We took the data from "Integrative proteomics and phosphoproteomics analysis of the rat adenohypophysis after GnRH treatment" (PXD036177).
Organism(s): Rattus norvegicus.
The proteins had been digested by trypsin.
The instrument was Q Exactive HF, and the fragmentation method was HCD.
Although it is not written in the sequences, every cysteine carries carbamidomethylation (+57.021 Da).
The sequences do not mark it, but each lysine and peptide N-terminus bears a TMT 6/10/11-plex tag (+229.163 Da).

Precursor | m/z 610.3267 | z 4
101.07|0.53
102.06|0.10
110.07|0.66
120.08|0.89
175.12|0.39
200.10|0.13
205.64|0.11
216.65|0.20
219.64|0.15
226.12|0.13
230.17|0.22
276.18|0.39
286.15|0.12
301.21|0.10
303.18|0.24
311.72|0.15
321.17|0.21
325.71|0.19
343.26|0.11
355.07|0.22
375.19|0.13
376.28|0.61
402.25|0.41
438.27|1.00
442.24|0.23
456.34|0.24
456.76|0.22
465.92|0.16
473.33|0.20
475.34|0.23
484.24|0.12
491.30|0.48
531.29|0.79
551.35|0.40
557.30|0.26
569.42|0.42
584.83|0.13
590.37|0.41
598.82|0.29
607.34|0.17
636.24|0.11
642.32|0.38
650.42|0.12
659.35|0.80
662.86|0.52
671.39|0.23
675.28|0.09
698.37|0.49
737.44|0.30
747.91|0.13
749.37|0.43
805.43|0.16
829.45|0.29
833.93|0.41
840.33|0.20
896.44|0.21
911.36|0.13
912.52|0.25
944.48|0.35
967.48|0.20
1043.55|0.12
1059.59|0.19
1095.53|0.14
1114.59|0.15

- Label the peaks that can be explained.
  175.12 = y1 +R; 303.18 = y2 +Q; 402.25 = y3 +V; 531.29 = y4 +E; 659.35 = y5 +Q; 829.45 = y7 +GL; 944.48 = y8 +D; 1043.55 = y9 +V; 1114.59 = y10 +A; 301.21 = b1 +A; 438.27 = b2 +H; 219.64 = b2++; 551.35 = b3 +L; 276.18 = b3++; 650.42 = b4 +V; 325.71 = b4++; 912.52 = b6 +FD; 456.76 = b6++; 1059.59 = b7 +F; 598.82 = b8++ +H; 662.86 = b9++ +Q; 442.24 = b9+++; 698.37 = b10++ +A; 465.92 = b10+++; 747.91 = b11++ +V; 805.43 = b12++ +D; 833.93 = b13++ +G; 286.15 = y2-NH3; 642.32 = y5-NH3; 321.17 = y5-H2O++; 200.10 = int. QA; 101.07 = immonium Q; 102.06 = immonium E; 110.07 = immonium H; 120.08 = immonium F; 230.17 = cleaved tag

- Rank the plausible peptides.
  1) AHLVFDFHQAVDGLQEVQR (0.99)

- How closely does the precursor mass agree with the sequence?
  The mass error is +2.9 ppm, as the calculated m/z is 610.3249.